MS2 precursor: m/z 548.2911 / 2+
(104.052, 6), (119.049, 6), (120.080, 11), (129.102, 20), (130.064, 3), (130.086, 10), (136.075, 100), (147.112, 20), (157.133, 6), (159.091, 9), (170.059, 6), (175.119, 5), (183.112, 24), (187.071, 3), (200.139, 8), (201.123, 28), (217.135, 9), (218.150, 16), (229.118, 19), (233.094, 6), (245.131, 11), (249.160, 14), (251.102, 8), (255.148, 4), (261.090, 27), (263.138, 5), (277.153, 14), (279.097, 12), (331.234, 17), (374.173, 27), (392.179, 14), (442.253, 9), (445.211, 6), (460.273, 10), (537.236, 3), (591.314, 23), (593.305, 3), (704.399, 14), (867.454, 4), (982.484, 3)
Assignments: y1 +K = 147.112; y2 +A = 218.150; y3 +L = 331.234; y4 +E = 460.273; y5 +M = 591.314; y6 +L = 704.399; y7 +Y = 867.454; y8 +D = 982.484; b2 +LD = 229.118; b3 +Y = 392.179; y1-H2O = 129.102; y1-NH3 = 130.086; y2-H2O = 200.139; b3-H2O = 374.173; a2 = 201.123; int(LM-CO) = 217.135; int(ME-CO) = 233.094; int(LM) = 245.131; int(YL-CO) = 249.160; int(DY-CO) = 251.102; int(ME) = 261.090; int(YL) = 277.153; int(DY) = 279.097; int(MELA) = 445.211; int(YLME) = 537.236; imm. M = 104.052; imm. Y = 136.075
Possible identities:
1. LDYLMELAK | medium, 80%
2. LDYLMEIAK | very low, 15%
Measured neutral mass: 1094.568 Da

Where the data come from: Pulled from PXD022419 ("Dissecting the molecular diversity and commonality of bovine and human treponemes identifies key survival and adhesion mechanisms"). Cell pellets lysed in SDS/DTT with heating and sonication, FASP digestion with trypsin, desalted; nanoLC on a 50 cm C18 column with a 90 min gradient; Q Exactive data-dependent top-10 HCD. Sample conditions: material: cell pellet. Cleavage enzyme: trypsin. Which instrument? Q Exactive.